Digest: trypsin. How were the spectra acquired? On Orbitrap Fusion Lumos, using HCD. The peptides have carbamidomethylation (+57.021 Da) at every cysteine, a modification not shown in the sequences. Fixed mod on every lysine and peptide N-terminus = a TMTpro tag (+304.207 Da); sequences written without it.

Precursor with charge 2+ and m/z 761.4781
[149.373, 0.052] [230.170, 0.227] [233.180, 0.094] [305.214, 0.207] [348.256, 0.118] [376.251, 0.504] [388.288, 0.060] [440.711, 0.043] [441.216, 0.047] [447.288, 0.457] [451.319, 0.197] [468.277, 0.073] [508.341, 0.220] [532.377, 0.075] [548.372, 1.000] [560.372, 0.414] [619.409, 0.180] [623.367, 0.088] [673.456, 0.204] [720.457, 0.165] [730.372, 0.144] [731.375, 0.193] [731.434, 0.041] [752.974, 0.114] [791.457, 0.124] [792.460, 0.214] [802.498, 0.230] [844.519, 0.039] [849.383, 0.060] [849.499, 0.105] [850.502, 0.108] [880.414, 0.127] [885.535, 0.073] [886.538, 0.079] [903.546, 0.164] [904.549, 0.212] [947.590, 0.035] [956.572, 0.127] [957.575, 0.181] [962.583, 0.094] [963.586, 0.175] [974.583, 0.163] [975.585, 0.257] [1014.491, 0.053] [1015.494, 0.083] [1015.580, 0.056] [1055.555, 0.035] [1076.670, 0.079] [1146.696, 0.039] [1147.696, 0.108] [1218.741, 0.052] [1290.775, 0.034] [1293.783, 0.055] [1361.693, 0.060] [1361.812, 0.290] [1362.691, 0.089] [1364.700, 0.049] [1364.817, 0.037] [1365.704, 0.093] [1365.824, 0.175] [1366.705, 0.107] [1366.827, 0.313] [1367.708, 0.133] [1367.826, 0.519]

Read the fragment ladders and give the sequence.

Precursor m/z 761.4781 at 2+ works out to 1520.942 Da neutral mass.

y ladder, starting at 19.018 for water plus a proton, read from the C-terminus:
y1 451.319: +432.301 = K(+304.21)
y2 548.372: +97.053 = P
y3 619.409: +71.037 = A
y4 720.457: +101.048 = T
y5 849.499: +129.042 = E
y6 962.583: +113.084 = L/I
y8 1146.696: +184.113 = a gap (could be A + L/I, in either order)
Difference between MH+ and the last y ion: 375.25 = A with the terminal +304.21

From a start of one proton (1.007), the b ions read from the N-terminal end:
b1 376.251: +375.244 = A with the terminal +304.21
b2 447.288: +71.037 = A
b3 560.372: +113.084 = L/I
b4 673.456: +113.084 = L/I
b5 802.498: +129.042 = E
b6 903.546: +101.048 = T
b7 974.583: +71.037 = A
The gap from the last b ion to the whole peptide (MH+, less water) is 529.36, which corresponds to a gap (could be K(+304.21) + P, in either order)

So the match is AAILETAPK, and its mass works out to 1520.942 Da. Note that the steps do not separate L from I.

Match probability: 99%
Labelled peaks: tag ion 305.21 | a1 348.26 | b1 376.25 | b2 447.29 | y1 451.32 | a3 532.38 | y2 548.37 | b3 560.37 | y3 619.41 | b4 673.46 | y4 720.46 | b5 802.50 | y5 849.50 | y5+i 850.50 | b6-18 885.54 | b6-18+i 886.54 | b6 903.55 | b7-18 956.57 | y6 962.58 | b7 974.58 | y8 1146.70